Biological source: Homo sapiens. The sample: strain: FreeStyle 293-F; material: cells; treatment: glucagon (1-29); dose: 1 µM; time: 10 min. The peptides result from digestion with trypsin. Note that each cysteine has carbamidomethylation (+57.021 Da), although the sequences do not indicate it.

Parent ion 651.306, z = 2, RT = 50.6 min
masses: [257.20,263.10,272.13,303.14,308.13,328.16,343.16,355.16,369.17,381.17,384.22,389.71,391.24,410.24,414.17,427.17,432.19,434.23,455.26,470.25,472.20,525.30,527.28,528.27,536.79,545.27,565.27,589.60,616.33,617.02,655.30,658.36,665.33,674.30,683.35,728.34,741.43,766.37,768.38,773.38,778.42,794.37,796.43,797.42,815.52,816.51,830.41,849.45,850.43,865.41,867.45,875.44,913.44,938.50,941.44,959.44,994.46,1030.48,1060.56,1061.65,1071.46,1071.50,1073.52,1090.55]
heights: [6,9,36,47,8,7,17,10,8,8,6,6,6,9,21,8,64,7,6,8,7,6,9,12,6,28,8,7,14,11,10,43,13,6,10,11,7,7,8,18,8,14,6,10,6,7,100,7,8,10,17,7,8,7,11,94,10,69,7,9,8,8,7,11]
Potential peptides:
1. GDVAEGDLIEHF (confidence 99%)
Formula: C57H84N14O21
Source protein: Heterogeneous nuclear ribonucleoprotein A0 (HNRNPA0, Q13151)
Protein's organism: Homo sapiens
Explained peaks: 272.13 [b3] | 303.14 [y2] | 343.16 [b4] | 414.17 [y3-18] | 432.19 [y3] | 472.20 [b5] | 545.27 [y4] | 565.27 [y10^2+] | 658.36 [y5] | 773.38 [y6] | 830.41 [y7] | 941.44 [y8-18] | 959.44 [y8] | 1030.48 [y9]